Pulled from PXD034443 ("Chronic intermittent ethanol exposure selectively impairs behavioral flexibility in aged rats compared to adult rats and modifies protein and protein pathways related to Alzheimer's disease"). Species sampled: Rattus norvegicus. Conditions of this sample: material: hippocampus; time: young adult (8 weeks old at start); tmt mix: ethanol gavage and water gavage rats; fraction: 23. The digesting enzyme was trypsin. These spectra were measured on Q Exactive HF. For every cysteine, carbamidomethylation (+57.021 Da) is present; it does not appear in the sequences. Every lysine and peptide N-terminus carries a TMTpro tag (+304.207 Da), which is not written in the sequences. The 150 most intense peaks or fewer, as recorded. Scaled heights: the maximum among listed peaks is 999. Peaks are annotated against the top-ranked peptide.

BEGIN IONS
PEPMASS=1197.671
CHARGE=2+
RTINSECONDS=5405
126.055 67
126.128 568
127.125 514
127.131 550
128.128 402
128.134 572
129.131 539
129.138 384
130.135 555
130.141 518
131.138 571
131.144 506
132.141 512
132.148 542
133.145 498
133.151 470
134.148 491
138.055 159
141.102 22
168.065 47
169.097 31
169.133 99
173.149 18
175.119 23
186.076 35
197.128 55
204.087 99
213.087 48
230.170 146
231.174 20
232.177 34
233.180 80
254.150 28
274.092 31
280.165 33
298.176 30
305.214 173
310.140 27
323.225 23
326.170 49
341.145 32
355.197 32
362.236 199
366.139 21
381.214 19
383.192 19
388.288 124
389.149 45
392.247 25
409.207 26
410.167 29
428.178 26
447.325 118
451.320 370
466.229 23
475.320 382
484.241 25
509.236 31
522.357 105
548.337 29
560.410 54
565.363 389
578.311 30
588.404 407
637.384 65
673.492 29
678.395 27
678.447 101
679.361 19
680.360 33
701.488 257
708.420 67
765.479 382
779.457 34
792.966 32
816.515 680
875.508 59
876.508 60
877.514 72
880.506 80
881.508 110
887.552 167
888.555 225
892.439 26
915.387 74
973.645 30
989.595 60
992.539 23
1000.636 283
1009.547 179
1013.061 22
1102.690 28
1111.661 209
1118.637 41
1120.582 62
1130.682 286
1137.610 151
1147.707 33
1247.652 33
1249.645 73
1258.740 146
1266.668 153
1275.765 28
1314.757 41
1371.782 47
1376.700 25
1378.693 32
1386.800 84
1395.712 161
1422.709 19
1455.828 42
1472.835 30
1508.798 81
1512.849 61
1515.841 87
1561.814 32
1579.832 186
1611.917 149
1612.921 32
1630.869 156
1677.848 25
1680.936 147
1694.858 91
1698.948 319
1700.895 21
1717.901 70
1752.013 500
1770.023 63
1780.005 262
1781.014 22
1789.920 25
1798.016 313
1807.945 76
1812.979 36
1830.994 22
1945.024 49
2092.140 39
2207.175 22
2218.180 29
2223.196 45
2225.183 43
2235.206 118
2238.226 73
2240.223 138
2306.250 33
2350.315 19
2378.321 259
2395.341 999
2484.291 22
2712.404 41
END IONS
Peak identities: 451.32 is y(1) +K, 565.36 is y(2) +N, 678.45 is y(3) +I, 765.48 is y(4) +S, 880.51 is y(5) +D, 1009.55 is y(6) +E, 1137.61 is y(7) +Q, 362.24 is b(1) +G, 475.32 is b(2) +I, 588.40 is b(3) +I, 701.49 is b(4) +L, 816.52 is b(5) +D, 887.55 is b(6) +A, 1000.64 is b(7) +L, 548.34 is y(2)-NH3, 1120.58 is y(7)-NH3, 1247.65 is y(8)-H2O, 1376.70 is y(9)-H2O, 1561.81 is y(11)-NH3, 1789.92 is y(13)-NH3, 1111.66 is b(8)-H2O, 447.33 is a(2), 560.41 is a(3), 673.49 is a(4), 305.21 is intact tag, 126.13 is tag reporter, 127.13 is tag reporter, 127.13 is tag reporter, 128.13 is tag reporter, 128.13 is tag reporter, 129.13 is tag reporter, 129.14 is tag reporter, 130.14 is tag reporter, 130.14 is tag reporter, 131.14 is tag reporter, 131.14 is tag reporter, 132.14 is tag reporter, 132.15 is tag reporter, 133.15 is tag reporter, 133.15 is tag reporter, 134.15 is tag reporter
Candidate sequences: {"GIILDALEQQEDSINK": "almost certain"}
PTMs: only the fixed ones
Molecular formula: C92[13C]14H178N22[15N]4O35
Source protein: PRA1 family protein 3 (Arl6ip5, Q9ES40)
Residues: 163-178
Organism: Rattus norvegicus